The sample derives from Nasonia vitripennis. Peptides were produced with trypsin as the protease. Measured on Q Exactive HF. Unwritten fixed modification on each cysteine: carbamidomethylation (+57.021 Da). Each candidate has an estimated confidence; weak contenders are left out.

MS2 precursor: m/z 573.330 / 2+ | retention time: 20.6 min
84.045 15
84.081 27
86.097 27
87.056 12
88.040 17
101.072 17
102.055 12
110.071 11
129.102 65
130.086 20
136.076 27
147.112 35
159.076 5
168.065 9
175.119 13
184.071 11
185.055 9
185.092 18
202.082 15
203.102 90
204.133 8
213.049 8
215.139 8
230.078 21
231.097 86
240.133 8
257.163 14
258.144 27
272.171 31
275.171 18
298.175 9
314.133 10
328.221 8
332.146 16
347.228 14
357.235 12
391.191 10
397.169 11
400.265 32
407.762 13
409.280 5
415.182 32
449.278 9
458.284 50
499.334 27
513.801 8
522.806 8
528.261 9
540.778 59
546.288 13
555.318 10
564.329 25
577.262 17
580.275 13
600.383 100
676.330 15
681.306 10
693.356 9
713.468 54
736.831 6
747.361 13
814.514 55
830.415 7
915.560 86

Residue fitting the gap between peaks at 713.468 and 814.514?
Gap: 101.046 | Match: threonine (T) | Residue mass: 101.048

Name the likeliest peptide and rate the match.
  TETTLTVKPR [very high]

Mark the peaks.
[(84.045, "imm E-H2O"), (84.081, "imm K-NH3"), (86.097, "imm L/I"), (102.055, "imm E"), (175.119, "y1"), (203.102, "a2"), (215.139, "int TL"), (231.097, "b2"), (272.171, "y2"), (314.133, "b3-H2O"), (332.146, "b3"), (357.235, "y6 2+"), (400.265, "y3"), (407.762, "y7 2+"), (415.182, "b4-H2O"), (449.278, "y8-H2O 2+"), (458.284, "y8 2+"), (499.334, "y4"), (513.801, "y9-H2O 2+"), (522.806, "y9 2+"), (528.261, "b5-H2O"), (564.329, "precursor-H2O 2+"), (600.383, "y5"), (713.468, "y6"), (814.514, "y7"), (915.560, "y8")]

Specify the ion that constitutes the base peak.
At m/z 600.383: y5, corresponding to the last 5 residues (TVKPR), charge 1+.

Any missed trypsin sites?
No missed sites.